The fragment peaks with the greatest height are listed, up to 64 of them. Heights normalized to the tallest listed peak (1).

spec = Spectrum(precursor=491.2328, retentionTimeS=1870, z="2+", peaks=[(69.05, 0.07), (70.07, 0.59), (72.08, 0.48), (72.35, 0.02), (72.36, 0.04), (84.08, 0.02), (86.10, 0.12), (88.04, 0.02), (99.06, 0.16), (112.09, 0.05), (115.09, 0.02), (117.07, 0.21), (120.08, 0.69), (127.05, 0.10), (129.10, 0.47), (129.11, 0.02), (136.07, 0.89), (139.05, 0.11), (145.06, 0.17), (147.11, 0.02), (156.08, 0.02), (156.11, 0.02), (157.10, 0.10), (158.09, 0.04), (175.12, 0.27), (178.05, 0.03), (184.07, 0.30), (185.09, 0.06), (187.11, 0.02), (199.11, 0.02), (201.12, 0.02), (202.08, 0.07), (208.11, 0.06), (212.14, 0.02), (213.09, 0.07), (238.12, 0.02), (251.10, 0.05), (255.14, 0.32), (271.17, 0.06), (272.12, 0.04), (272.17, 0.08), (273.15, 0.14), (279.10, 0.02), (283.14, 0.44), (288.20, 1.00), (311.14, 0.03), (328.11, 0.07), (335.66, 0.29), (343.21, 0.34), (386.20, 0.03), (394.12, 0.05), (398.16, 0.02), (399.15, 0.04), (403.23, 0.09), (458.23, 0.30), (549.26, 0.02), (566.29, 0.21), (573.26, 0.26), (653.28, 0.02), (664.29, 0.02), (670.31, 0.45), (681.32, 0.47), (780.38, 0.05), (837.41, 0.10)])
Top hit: GSGVDYDLR (prob. 99%)
Modifications: none
Monoisotopic mass: 980.4563 Da
Precursor mass error: -5.4 ppm
Bond coverage: 7 of 8
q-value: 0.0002
Source protein: NADH-quinone oxidoreductase subunit D (nuoD, A0A0K2G6W7)
Position in protein: 246-254
Measured neutral mass: 980.451 Da
Stretches of unproven order: G1-S2
Assignments: immonium V 72.08; immonium L/I 86.10; immonium D 88.04; immonium R-NH3 112.09; a2 117.07; b2-H2O 127.05; int. GV-CO 129.10; immonium R 129.11; immonium Y 136.07; b2 145.06; int. GV 157.10; y1-NH3 158.09; y1 175.12; b3-H2O 184.07; b3 202.08; int. DY-CO 251.10; y2-NH3 271.17; int. GVD 272.12; int. DY 279.10; y2 288.20; y3-NH3 386.20; int. DYD 394.12; b5-H2O 398.16; y3 403.23; y4-NH3 549.26; y4 566.29; y5-NH3 664.29; y5 681.32; y6 780.38; y7 837.41
Probable co-eluting peptide: FYPDDAPR [z=2] - y2 272.17; b2 311.14; y3 343.21; y4 458.23; y5 573.26; y6 670.31

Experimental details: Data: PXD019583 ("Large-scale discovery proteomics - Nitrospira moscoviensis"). Biological source: Nitrospira moscoviensis. The sample: run type: fraction series; strain: M-1; genome: NZ_CP011801.1; material: cells; medium: NOB mineral salts medium with nitrite; setting: membrane bioreactor, steady state; extract: soluble protein fraction, high pH reversed-phase fractionated; fraction: high pH fraction 2. Proteolytic enzyme: trypsin. The measurements were made on Q Exactive.